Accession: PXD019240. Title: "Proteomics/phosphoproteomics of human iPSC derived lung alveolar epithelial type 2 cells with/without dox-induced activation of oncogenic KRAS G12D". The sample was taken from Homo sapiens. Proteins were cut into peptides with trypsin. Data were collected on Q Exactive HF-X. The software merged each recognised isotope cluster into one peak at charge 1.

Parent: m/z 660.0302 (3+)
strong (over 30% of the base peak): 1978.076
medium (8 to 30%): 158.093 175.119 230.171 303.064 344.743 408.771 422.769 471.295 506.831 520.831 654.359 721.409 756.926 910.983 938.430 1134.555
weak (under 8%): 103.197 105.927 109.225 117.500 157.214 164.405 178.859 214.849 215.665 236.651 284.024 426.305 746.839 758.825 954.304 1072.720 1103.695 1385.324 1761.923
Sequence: (+229.16)-EK(+229.16)QPVAGSEGAQYR, fairly confident, 90%
Formula: C80[13C]8H142N22[15N]2O27
Theoretical neutral mass: 1977.0685 Da
Mass error: +0.1 ppm
Explained intensity: 58%
Backbone bonds with an ion: 6 of 13
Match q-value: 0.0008
Protein match: Testin (TES, Q9UGI8)
Protein positions: 133-146
Observed mass: 1977.069 Da
Order not shown by the fragments: E1-Q3, A6-G10, Q12-Y13
Assigned peaks:
| m/z | ion |
|---|---|
| 158.09 | y(1)-NH3 |
| 175.12 | y(1) |
| 230.17 | tag ion |
| 422.77 | b(3) 2+ |
| 471.30 | b(4) 2+ |
| 520.83 | b(5) 2+ |
| 654.36 | parent-NH3 3+ |
| 721.41 | b(10) 2+ |
| 756.93 | b(11) 2+ |
| 938.43 | y(9) |
| 1134.56 | y(11) |
| 1978.08 | parent |